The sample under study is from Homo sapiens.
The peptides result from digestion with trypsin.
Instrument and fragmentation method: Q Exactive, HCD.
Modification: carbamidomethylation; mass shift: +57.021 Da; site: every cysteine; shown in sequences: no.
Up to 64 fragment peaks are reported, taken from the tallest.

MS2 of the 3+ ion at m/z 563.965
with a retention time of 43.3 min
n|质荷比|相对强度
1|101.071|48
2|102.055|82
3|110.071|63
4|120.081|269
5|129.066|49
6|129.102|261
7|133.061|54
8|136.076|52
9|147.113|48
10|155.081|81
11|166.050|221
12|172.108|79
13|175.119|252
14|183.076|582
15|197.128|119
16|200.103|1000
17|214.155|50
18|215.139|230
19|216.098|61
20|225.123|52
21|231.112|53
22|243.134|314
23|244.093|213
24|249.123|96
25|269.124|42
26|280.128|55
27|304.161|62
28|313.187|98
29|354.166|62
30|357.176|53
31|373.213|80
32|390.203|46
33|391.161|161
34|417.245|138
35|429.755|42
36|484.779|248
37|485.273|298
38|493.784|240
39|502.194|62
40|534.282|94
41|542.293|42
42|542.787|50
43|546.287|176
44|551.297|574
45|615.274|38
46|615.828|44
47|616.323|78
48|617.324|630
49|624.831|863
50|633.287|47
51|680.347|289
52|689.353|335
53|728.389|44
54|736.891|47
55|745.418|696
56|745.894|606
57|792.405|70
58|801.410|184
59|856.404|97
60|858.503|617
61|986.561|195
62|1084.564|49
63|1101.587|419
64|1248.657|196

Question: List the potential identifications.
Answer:
1. AQLEFN[Deamidated]QIKAEIER: 0.99

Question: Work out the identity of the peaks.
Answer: y1 at 175.119, y2 at 304.161, y3 at 417.245, y4 at 546.287, y5 at 617.324, y6 at 745.418, y6 2+ at 373.213, y7 at 858.503, y7 2+ at 429.755, y8 at 986.561, y8 2+ at 493.784, y9 at 1101.587, y9 2+ at 551.297, y10 at 1248.657, y10 2+ at 624.831, y11 2+ at 689.353, y12 2+ at 745.894, b2 at 200.103, b3 at 313.187, y6-NH3 at 728.389, y8-H2O 2+ at 484.779, y8-NH3 2+ at 485.273, y9-NH3 at 1084.564, y9-H2O 2+ at 542.293, y9-NH3 2+ at 542.787, y10-H2O 2+ at 615.828, y10-NH3 2+ at 616.323, y11-H2O 2+ at 680.347, y12-H2O 2+ at 736.891, y13-NH3 2+ at 801.410, b2-NH3 at 183.076, a2 at 172.108, internal-LE-CO at 215.139, internal-N[Deamidated]Q-CO at 216.098, internal-LE-H2O at 225.123, internal-LE at 243.134, internal-N[Deamidated]Q at 244.093, internal-N[Deamidated]QI at 357.176, internal-LEF at 390.203, internal-FN[Deamidated]Q at 391.161, imm Q at 101.071, imm E at 102.055, imm F at 120.081